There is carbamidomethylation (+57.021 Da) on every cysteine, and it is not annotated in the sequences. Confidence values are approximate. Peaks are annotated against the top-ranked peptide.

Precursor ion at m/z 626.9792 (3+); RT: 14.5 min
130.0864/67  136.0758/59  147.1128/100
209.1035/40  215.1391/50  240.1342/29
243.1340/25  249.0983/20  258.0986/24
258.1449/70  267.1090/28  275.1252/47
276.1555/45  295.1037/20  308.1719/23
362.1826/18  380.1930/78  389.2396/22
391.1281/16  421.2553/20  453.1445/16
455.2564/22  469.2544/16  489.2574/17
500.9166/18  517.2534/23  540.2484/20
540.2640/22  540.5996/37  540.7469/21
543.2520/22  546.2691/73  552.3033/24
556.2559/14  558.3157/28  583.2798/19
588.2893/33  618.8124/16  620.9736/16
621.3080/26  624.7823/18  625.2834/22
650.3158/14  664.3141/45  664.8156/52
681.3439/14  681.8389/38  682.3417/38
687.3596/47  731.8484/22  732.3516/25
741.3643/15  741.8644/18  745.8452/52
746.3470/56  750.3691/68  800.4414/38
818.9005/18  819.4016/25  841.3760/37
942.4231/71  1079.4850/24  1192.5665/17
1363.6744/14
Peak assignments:
m/z 147.1128: y1 +K
m/z 276.1555: y2 +E
m/z 389.2396: y3 +L
m/z 552.3033: y4 +Y
m/z 681.3439: y5 +E
m/z 841.3760: y6 +C
m/z 942.4231: y7 +T
m/z 1079.4850: y8 +H
m/z 540.2484: y8 2+
m/z 1192.5665: y9 +L
m/z 681.8389: y11 2+ +GI
m/z 750.3691: y12 2+ +H
m/z 818.9005: y13 2+ +H
m/z 546.2691: y13 3+
m/z 243.1340: b2 +IE
m/z 380.1930: b3 +H
m/z 517.2534: b4 +H
m/z 687.3596: b6 +GI
m/z 800.4414: b7 +L
m/z 469.2544: b8 2+ +H
m/z 664.3141: b11 2+ +TCE
m/z 745.8452: b12 2+ +Y
m/z 130.0864: y1-NH3
m/z 258.1449: y2-H2O
m/z 741.3643: y12-H2O 2+
m/z 362.1826: b3-H2O
m/z 215.1391: a2
m/z 489.2574: a4
m/z 620.9736: precursor-H2O 3+
m/z 621.3080: precursor-NH3 3+
m/z 249.0983: internal EH-H2O
m/z 267.1090: internal EH
m/z 275.1252: internal HH
m/z 308.1719: internal HGI
m/z 391.1281: internal TCE
m/z 421.2553: internal HGIL
m/z 453.1445: internal CEY
m/z 136.0758: Imm-Y
m/z 540.7469: y8 2+ iso1
m/z 664.8156: b11 2+ iso1
m/z 682.3417: y11 2+ iso1
m/z 741.8644: y12-H2O 2+ iso1
m/z 746.3470: b12 2+ iso1
m/z 819.4016: y13 2+ iso1
Plausible peptides:
  IEHHGILHTCEYLEK (high)
Chemical formula: C83H127N23O25S | Calculated monoisotopic mass: 1877.9094 Da | Backbone bonds with an ion: 12 of 14 | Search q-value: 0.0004 | Species: Tepidimicrobium xylanilyticum

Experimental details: The sample: organism: SEM1b microbial consortium (Ruminiclostridium thermocellum, Coprothermobacter proteolyticus, Methanothermobacter thermautotrophicus and others); material: cells from culture; medium: spruce cellulose medium; time: 38 h. The enzyme used for digestion was trypsin. MS instrument: Q Exactive | fragmentation: HCD.